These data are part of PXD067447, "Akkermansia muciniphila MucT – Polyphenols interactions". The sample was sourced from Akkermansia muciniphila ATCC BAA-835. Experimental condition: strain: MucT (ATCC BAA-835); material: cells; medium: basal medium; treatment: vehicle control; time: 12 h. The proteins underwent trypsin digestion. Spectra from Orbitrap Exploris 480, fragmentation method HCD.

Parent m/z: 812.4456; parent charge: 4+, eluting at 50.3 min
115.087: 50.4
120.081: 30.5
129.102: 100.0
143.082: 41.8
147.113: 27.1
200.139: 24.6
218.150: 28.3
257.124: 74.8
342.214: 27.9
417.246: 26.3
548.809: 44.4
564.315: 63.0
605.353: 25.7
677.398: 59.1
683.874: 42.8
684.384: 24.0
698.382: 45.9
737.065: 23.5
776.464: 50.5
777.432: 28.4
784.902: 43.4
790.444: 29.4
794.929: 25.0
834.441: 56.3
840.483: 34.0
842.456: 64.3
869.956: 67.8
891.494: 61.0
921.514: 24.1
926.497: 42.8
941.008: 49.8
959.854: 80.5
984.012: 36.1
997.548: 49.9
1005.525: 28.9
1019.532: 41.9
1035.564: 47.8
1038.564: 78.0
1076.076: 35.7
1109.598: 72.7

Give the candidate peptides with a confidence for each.
AANIDLDRKVLADLAVSDEKAFDVIFAQAK
Conf.: 99%

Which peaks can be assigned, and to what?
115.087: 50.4 a2
120.081: 30.5 Imm-F
129.102: 100.0 y1-H2O
143.082: 41.8 b2
147.113: 27.1 y1
200.139: 24.6 y2-H2O
218.150: 28.3 y2
257.124: 74.8 b3
342.214: 27.9 n/a
417.246: 26.3 y4
548.809: 44.4 b10^2+
564.315: 63.0 y5
605.353: 25.7 b11^2+
677.398: 59.1 y6
683.874: 42.8 y12^2+
684.384: 24.0 n/a
698.382: 45.9 b13^2+
737.065: 23.5 b21^3+
776.464: 50.5 y7
777.432: 28.4 n/a
784.902: 43.4 y14^2+
790.444: 29.4 b15^2+
794.929: 25.0 n/a
834.441: 56.3 y15^2+
840.483: 34.0 n/a
842.456: 64.3 n/a
869.956: 67.8 y16^2+
891.494: 61.0 y8
921.514: 24.1 y25^3+
926.497: 42.8 y17^2+
941.008: 49.8 b18^2+
959.854: 80.5 y26^3+
984.012: 36.1 y18^2+
997.548: 49.9 b9
1005.525: 28.9 b19^2+
1019.532: 41.9 y19^2+
1035.564: 47.8 y28^3+
1038.564: 78.0 y9
1076.076: 35.7 y20^2+
1109.598: 72.7 y10

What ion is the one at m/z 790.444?
The peak at m/z 790.444 comes from b15^2+, that is, the first 15 residues (AANIDLDRKVLADLA), charge 2+.

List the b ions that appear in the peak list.
b2, b3, b9, b10, b11, b13, b15, b18, b19 and b21.

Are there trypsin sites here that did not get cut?
It contains 3, located after R8, K9 and K20.